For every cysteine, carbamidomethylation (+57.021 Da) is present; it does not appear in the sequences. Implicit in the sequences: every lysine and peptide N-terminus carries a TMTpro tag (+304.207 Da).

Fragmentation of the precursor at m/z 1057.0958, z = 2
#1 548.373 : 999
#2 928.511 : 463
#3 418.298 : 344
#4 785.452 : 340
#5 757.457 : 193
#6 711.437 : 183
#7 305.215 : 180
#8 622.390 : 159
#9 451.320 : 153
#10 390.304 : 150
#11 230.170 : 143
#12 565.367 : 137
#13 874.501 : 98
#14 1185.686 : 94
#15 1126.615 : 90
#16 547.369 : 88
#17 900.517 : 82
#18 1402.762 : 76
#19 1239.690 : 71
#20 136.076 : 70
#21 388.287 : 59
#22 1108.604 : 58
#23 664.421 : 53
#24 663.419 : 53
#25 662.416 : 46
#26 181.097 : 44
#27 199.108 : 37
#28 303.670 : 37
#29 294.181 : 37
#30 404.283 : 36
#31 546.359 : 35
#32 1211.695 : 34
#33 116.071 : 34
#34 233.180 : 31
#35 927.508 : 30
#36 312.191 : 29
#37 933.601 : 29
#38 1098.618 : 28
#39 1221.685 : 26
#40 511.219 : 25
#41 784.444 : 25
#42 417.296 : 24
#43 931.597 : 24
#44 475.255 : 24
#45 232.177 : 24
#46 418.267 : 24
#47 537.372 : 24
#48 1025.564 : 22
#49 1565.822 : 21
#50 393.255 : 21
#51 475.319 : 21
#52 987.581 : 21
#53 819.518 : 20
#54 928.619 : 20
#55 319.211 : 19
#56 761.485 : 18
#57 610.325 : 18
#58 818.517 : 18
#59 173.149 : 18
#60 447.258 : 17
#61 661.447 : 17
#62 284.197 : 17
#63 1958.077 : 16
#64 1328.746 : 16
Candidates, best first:
- LFGYE[Methyl]PTIYYPK (very likely, 90%)
Modified residues: methylation on E5
Formula: C92[13C]14H155N15[15N]4O25
Theoretical neutral mass: 2112.1793 Da
Precursor error: -1.0 ppm
Matched intensity: 81%
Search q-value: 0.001
From protein: NAD(P)H-hydrate epimerase (NAXE, Q8NCW5)
Order not fixed by the main ion series: none
Marked peaks:
#1 548.373 : 999 y2
#2 928.511 : 463 b5
#3 418.298 : 344 b1
#4 785.452 : 340 b4
#5 757.457 : 193 a4
#6 711.437 : 183 y3
#7 305.215 : 180 intact tag
#8 622.390 : 159 b3
#9 451.320 : 153 y1
#10 390.304 : 150 a1
#11 230.170 : 143 ?
#12 565.367 : 137 b2
#13 874.501 : 98 y4
#14 1185.686 : 94 y7
#15 1126.615 : 90 b7
#16 547.369 : 88 ?
#17 900.517 : 82 a5
#18 1402.762 : 76 b9
#19 1239.690 : 71 b8
#20 136.076 : 70 immonium Y
#21 388.287 : 59 ?
#22 1108.604 : 58 b7-H2O
#23 664.421 : 53 ?
#24 663.419 : 53 ?
#25 662.416 : 46 ?
#26 181.097 : 44 internal-PT-H2O
#27 199.108 : 37 internal-PT
#28 303.670 : 37 ?
#29 294.181 : 37 internal-PTI-H2O
#30 404.283 : 36 ?
#31 546.359 : 35 ?
#32 1211.695 : 34 a8
#33 116.071 : 34 ?
#34 233.180 : 31 ?
#35 927.508 : 30 ?
#36 312.191 : 29 internal-PTI
#37 933.601 : 29 ?
#38 1098.618 : 28 a7
#39 1221.685 : 26 b8-H2O
#40 511.219 : 25 internal-FGYE[Methyl]
#41 784.444 : 25 ?
#42 417.296 : 24 ?
#43 931.597 : 24 ?
#44 475.255 : 24 internal-PTIY
#45 232.177 : 24 ?
#46 418.267 : 24 ?
#47 537.372 : 24 a2
#48 1025.564 : 22 b6
#49 1565.822 : 21 b10
#50 393.255 : 21 ?
#51 475.319 : 21 ?
#52 987.581 : 21 y5
#53 819.518 : 20 ?
#54 928.619 : 20 ?
#55 319.211 : 19 ?
#56 761.485 : 18 ?
#57 610.325 : 18 ?
#58 818.517 : 18 ?
#59 173.149 : 18 ?
#60 447.258 : 17 ?
#61 661.447 : 17 ?
#62 284.197 : 17 ?
#63 1958.077 : 16 ?
#64 1328.746 : 16 y8

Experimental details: The sample was sourced from Homo sapiens. Sample details: material: cells; health: childhood B cell precursor acute lymphoblastic leukemia; extract: soluble protein after heat treatment; fraction: 56. Digestion of the proteins employed trypsin. Measured on Q Exactive HF (HCD).